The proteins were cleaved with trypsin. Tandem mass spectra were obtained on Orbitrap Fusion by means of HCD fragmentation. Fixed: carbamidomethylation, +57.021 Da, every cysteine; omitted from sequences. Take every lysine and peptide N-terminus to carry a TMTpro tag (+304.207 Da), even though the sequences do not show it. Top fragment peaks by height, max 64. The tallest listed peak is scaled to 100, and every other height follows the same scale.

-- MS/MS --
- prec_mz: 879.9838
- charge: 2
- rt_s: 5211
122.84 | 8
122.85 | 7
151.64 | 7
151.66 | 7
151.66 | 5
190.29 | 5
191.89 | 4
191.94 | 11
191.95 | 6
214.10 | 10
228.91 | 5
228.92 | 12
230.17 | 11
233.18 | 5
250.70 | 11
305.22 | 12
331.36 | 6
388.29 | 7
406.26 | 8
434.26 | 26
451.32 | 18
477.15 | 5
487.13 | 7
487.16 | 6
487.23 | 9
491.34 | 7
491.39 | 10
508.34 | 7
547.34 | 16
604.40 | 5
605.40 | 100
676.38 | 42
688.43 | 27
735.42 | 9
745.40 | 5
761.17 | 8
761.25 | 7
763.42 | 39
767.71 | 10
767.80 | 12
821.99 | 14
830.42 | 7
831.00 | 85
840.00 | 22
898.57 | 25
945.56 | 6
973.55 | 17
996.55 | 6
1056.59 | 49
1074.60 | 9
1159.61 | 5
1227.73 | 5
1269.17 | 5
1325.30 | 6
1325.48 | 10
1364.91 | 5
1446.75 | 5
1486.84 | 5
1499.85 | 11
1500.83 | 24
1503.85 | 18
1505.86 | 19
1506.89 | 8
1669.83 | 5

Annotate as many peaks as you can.
  451.32 y1 +K
  508.34 y2 +G
  605.40 y3 +P
  996.55 y6 +PLT[+79.9663]
  434.26 b1 +E
  547.34 b2 +L
  676.38 b3 +E
  763.42 b4 +S
  973.55 b6 +PL
  688.43 y4-98
  898.57 y6-98
  1227.73 y9-98
  745.40 b4-18
  1056.59 b7-98
  406.26 a1
  735.42 a4
  945.56 a6
  831.00 p-98^2
  305.22 intact tag

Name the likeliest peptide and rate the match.
ELESPLT[+79.9663]PGK (confidence 0.99)

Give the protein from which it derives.
Zinc finger protein 609 (Znf609, Q8BZ47), residues 739 to 748 (shared; other genes: 1).

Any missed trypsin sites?
It has none.

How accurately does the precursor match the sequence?
Calc. m/z 879.9804, error +3.9 ppm.